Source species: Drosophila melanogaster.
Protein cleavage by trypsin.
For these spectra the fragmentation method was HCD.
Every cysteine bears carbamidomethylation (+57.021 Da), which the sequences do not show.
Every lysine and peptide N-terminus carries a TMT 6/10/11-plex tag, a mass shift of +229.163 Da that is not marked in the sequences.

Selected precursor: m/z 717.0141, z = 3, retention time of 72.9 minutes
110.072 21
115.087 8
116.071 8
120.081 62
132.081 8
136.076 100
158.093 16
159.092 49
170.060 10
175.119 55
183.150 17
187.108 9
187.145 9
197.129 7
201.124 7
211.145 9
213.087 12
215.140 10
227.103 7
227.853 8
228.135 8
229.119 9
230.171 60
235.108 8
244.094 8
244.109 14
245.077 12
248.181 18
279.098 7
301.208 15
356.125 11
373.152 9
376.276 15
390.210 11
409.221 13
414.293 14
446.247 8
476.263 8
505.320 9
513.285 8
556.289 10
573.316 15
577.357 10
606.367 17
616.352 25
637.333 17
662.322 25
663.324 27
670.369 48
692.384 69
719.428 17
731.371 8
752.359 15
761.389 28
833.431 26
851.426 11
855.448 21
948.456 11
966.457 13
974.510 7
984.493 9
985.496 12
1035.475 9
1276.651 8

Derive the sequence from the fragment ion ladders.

A precursor at m/z 717.0141 with charge 3+ means a neutral mass of 2148.020 Da.

y series from the C-terminal end, starting value H2O + H+ (19.018):
y1 175.119: +156.101 = R
y3 409.221: +234.102 = a gap that could be A + Y, or F + S, or H + P
y5 637.333: +228.112 = a gap that could be D + L/I, or E + V, or M + P
y6 752.359: +115.026 = D
y7 851.426: +99.067 = V
y8 966.457: +115.031 = D
Delta mass, final y ion to intact peptide (MH+): 1182.57 = an unresolved gap

The b ladder begins at 1.007 (a proton) and is read from the N-terminus:
b1 301.208: +300.201 = A with the terminal +229.16
b2 414.293: +113.085 = L/I
b3 577.357: +163.064 = Y
b4 692.384: +115.027 = D
b5 855.448: +163.064 = Y
b6 984.493: +129.045 = E

From b 984.493, y 966.457 and the neutral mass: 199.09 = a gap that could be A + Q

Result: ALYDYE{199.09}DVD{228.112}{234.102}R, incomplete where a mass is shown. I and L are not distinguished.

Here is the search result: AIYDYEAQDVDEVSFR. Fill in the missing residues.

The gap of 199.09 is AQ, calculated 199.096.
The gap of 228.112 is EV, calculated 228.111.
The gap of 234.102 is SF, calculated 234.100.
Its calculated mass is 2148.021 Da, and the precursor gives 2148.020.

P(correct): 99%
Identified fragments:
ion	m/z
y1	175.12
y3	409.22
y5	637.33
y6	752.36
y7	851.43
y8	966.46
b1	301.21
b2	414.29
b3	577.36
b4	692.38
b5	855.45
b6	984.49
y1-NH3	158.09
int. VS	187.11
int. EV-CO	201.12
int. EV	229.12
int. SF	235.11
int. QD	244.09
int. DE	245.08
int. YD	279.10
F immonium	120.08
Y immonium	136.08
cleaved tag	230.17